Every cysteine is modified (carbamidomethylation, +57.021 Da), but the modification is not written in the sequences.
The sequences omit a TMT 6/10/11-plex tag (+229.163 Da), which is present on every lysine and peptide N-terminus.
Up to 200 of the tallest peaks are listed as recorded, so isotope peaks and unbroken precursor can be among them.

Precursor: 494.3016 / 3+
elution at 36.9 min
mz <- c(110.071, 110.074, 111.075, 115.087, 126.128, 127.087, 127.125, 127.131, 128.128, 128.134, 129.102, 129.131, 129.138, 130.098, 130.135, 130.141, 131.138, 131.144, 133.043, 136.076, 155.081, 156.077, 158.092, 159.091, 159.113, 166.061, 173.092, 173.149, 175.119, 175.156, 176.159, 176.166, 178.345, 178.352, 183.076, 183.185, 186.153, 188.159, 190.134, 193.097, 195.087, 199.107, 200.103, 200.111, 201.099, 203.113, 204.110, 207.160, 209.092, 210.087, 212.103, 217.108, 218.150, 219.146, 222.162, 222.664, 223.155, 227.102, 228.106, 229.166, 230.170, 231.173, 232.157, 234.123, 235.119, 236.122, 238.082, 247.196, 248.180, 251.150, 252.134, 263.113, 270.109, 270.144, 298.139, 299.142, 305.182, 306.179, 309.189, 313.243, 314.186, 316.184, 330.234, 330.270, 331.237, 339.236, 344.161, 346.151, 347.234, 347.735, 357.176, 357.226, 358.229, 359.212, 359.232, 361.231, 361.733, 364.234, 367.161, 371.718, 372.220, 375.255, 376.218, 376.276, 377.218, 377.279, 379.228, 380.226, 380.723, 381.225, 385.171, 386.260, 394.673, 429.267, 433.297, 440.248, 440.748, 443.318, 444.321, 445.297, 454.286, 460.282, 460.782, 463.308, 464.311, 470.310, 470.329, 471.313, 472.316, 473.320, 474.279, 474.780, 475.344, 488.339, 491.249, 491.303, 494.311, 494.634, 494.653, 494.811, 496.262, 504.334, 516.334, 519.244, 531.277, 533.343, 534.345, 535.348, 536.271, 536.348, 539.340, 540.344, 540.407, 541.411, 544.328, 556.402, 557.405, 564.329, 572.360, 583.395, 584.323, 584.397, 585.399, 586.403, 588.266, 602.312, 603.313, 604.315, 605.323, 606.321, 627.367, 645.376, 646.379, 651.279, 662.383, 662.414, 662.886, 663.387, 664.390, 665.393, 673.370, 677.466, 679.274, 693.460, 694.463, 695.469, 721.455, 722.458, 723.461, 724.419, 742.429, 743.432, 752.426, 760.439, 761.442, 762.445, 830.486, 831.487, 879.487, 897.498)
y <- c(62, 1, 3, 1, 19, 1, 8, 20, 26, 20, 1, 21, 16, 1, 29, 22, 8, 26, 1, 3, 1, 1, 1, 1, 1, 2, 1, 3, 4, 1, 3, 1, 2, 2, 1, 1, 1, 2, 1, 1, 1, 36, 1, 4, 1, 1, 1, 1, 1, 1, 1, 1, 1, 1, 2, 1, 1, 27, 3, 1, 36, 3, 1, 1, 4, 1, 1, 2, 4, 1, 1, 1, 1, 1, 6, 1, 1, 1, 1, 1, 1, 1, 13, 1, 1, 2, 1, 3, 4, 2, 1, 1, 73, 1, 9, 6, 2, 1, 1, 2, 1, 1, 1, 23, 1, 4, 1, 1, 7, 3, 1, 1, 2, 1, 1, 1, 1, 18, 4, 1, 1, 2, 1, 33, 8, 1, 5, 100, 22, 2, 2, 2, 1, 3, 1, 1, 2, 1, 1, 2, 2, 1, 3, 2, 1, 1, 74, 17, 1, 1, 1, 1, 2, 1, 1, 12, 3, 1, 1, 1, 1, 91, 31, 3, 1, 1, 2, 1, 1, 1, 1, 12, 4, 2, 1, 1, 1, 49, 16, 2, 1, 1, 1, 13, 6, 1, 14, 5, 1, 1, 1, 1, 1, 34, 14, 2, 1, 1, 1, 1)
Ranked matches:
1. QILHPEASK: 99%
Modifications: only the fixed ones; Chemical formula: C61[13C]8H115N15[15N]2O18; Theoretical neutral mass: 1479.8815 Da; Precursor mass error: +1.0 ppm; Matched intensity: 89%; Backbone bonds with an ion: 8 of 8; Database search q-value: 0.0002; Residues whose order the peaks leave open: none
Annotation: 110.071 immonium H, 111.075 immonium H M+1, 126.128 tag reporter, 127.125 tag reporter, 127.131 tag reporter, 128.128 tag reporter, 128.134 tag reporter, 129.131 tag reporter, 129.138 tag reporter, 130.135 tag reporter, 130.141 tag reporter, 131.138 tag reporter, 131.144 tag reporter, 199.107 internal PE-CO, 200.111 internal PE-CO M+1, 209.092 internal PE-H2O, 223.155 y2-H2O 2+, 227.102 internal PE, 228.106 internal PE M+1, 230.170 whole tag, 231.173 whole tag M+1, 232.157 y2 2+, 235.119 internal HP, 236.122 internal HP M+1, 251.150 internal LH, 298.139 internal PEA, 299.142 internal PEA M+1, 330.234 a1, 331.237 a1 M+1, 358.229 b1, 359.232 b1 M+1, 361.231 b4 2+, 361.733 b4 2+ M+1, 364.234 internal ILH, 371.718 y5-H2O 2+, 372.220 y5-H2O 2+ M+1, 376.276 y1, 377.279 y1 M+1, 380.723 y5 2+, 381.225 y5 2+ M+1, 385.171 internal PEAS, 440.248 y6-H2O 2+, 440.748 y6-H2O 2+ M+1, 443.318 a2, 444.321 a2 M+1, 445.297 y2-H2O, 454.286 b2-NH3, 463.308 y2, 464.311 y2 M+1, 471.313 b2, 472.316 b2 M+1, 473.320 b2 M+2, 474.279 b6 2+, 474.780 b6 2+ M+1, 516.334 y3-H2O, 534.345 y3, 535.348 y3 M+1, 536.348 y3 M+2, 556.402 a3, 557.405 a3 M+1, 584.397 b3, 585.399 b3 M+1, 586.403 b3 M+2, 645.376 y4-H2O, 646.379 y4-H2O M+1, 663.387 y4, 664.390 y4 M+1, 665.393 y4 M+2, 693.460 a4, 694.463 a4 M+1, 695.469 a4 M+2, 721.455 b4, 722.458 b4 M+1, 723.461 b4 M+2, 742.429 y5-H2O, 743.432 y5-H2O M+1, 760.439 y5, 761.442 y5 M+1, 762.445 y5 M+2, 879.487 y6-H2O, 897.498 y6

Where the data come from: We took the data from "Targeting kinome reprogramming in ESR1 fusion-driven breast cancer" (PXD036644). Species listed for the study: Homo sapiens and Mus musculus. Sample details: material: patient-derived xenograft tumor; clinical group: ER-positive breast cancer; fraction: 05. The proteins underwent trypsin digestion. The spectra come from LTQ Orbitrap, and fragmentation was by HCD.